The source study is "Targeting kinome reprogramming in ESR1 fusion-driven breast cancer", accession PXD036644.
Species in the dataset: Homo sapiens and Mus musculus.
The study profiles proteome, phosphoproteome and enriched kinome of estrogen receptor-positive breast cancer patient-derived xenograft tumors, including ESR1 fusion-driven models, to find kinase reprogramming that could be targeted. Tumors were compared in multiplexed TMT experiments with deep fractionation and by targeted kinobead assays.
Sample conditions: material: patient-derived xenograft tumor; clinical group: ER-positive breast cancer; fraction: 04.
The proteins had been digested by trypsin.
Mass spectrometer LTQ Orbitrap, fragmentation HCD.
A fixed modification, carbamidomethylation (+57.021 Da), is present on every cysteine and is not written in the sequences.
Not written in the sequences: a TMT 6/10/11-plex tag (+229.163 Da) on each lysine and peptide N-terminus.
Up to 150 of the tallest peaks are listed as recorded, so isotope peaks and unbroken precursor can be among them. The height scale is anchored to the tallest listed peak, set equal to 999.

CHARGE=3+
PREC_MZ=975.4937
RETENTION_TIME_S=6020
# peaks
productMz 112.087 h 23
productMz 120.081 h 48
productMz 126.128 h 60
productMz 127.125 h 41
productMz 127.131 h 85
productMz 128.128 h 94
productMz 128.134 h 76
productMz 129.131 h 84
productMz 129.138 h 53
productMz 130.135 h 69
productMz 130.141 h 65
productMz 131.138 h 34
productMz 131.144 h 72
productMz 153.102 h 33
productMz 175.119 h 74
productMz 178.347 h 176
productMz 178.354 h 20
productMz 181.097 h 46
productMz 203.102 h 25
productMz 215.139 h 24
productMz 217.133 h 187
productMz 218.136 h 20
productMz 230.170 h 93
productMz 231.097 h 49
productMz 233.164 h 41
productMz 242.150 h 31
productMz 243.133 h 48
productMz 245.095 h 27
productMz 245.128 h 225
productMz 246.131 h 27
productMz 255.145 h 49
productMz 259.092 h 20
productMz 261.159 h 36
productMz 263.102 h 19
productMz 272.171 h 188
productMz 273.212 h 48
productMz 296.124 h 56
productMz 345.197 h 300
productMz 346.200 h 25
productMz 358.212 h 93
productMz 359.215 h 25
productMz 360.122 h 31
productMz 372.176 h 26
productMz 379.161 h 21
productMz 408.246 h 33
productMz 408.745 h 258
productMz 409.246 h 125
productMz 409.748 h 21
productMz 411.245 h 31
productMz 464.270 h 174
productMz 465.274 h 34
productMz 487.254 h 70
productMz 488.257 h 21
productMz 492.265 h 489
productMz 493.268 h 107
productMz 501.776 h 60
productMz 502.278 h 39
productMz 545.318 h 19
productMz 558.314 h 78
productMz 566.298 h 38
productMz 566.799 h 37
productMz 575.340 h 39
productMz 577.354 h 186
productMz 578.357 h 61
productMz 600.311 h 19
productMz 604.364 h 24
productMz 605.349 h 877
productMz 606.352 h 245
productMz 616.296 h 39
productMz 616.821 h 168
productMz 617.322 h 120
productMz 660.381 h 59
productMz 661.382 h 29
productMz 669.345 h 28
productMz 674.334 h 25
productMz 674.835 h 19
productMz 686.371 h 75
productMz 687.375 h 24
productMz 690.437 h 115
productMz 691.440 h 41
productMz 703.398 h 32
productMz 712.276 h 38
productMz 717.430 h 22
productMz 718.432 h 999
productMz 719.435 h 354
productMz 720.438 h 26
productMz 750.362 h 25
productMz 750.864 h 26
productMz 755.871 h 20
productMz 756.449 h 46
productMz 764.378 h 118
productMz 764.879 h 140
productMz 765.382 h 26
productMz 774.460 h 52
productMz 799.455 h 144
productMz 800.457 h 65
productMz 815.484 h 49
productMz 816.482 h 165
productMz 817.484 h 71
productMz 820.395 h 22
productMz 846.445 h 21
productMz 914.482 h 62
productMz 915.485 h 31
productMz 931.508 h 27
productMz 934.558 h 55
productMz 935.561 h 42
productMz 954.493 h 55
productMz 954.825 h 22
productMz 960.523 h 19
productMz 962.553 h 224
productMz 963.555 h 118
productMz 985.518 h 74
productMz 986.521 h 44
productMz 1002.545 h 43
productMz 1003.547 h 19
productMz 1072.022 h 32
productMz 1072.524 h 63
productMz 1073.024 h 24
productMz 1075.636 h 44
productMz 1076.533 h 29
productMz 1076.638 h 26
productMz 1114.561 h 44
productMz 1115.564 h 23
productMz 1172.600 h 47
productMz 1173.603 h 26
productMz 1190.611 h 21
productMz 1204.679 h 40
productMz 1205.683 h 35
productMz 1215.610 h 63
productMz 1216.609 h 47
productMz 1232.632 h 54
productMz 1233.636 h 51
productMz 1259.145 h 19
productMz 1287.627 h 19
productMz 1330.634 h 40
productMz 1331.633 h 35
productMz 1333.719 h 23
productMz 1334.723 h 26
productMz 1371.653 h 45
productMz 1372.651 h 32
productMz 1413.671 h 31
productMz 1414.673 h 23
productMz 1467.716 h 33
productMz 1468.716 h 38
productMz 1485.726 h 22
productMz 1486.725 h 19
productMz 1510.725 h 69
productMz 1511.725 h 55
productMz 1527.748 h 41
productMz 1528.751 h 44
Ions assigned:
  112.09 imm R-NH3
  120.08 imm F
  126.13 reporter ion
  127.13 reporter ion
  127.13 reporter ion
  128.13 reporter ion
  128.13 reporter ion
  129.13 reporter ion
  129.14 reporter ion
  130.14 reporter ion
  130.14 reporter ion
  131.14 reporter ion
  131.14 reporter ion
  175.12 y(1)
  203.10 TE-CO internal
  215.14 LE-CO internal
  217.13 PF-CO internal
  218.14 PF-CO internal isotope
  230.17 tag ion
  231.10 TE internal
  233.16 FL-CO internal
  242.15 LQ internal
  243.13 LE internal
  245.10 PM[Oxidation] internal
  245.13 PF internal
  246.13 PF internal isotope
  255.15 y(2)-NH3
  259.09 EE internal
  261.16 FL internal
  272.17 y(2)
  345.20 b(1)
  346.20 b(1) isotope
  358.21 LPF internal
  359.22 LPF internal isotope
  360.12 PM[Oxidation]D internal
  372.18 LEE internal
  408.75 y(6) 2+
  409.25 y(6) 2+ isotope
  409.75 y(6) 2+ 2nd isotope
  411.25 y(3)-NH3
  464.27 a(2)
  465.27 a(2) isotope
  487.25 PFLE internal
  488.26 PFLE internal isotope
  492.27 b(2)
  493.27 b(2) isotope
  501.78 y(8) 2+
  502.28 y(8) 2+ isotope
  545.32 LQFR internal
  558.31 y(4)-NH3
  566.30 y(9) 2+
  566.80 y(9) 2+ isotope
  575.34 y(4)
  577.35 a(3)
  578.36 a(3) isotope
  605.35 b(3)
  606.35 b(3) isotope
  616.30 PFLEE internal
  616.82 y(10) 2+
  617.32 y(10) 2+ isotope
  674.33 y(11) 2+
  674.84 y(11) 2+ isotope
  686.37 y(5)-NH3
  687.38 y(5)-NH3 isotope
  690.44 a(4)
  691.44 a(4) isotope
  703.40 y(5)
  718.43 b(4)
  719.44 b(4) isotope
  720.44 b(4) 2nd isotope
  799.46 y(6)-NH3
  800.46 y(6)-NH3 isotope
  815.48 b(5)
  816.48 y(6)
  817.48 y(6) isotope
  914.48 y(7)-NH3
  915.49 y(7)-NH3 isotope
  931.51 y(7)
  934.56 a(6)
  935.56 a(6) isotope
  962.55 b(6)
  963.56 b(6) isotope
  985.52 y(8)-NH3
  986.52 y(8)-NH3 isotope
  1002.55 y(8)
  1003.55 y(8) isotope
  1075.64 b(7)
  1076.64 b(7) isotope
  1114.56 y(9)-NH3
  1115.56 y(9)-NH3 isotope
  1204.68 b(8)
  1205.68 b(8) isotope
  1215.61 y(10)-NH3
  1216.61 y(10)-NH3 isotope
  1232.63 y(10)
  1233.64 y(10) isotope
  1330.63 y(11)-NH3
  1331.63 y(11)-NH3 isotope
  1333.72 b(9)
  1334.72 b(9) isotope
  1527.75 y(13)-CH4SO
  1528.75 y(13)-CH4SO isotope
Proposed sequence: DFLLPFLEEPM[Oxidation]DTEADLQFRPR
Confidence: 99%
Competing matches: -
Modified residues: oxidation on M11 | Calculated mass: 2923.4629 Da | Bond coverage: 19 of 21 | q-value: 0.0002 | Residues whose order the peaks leave open: P10-M11, F19-R20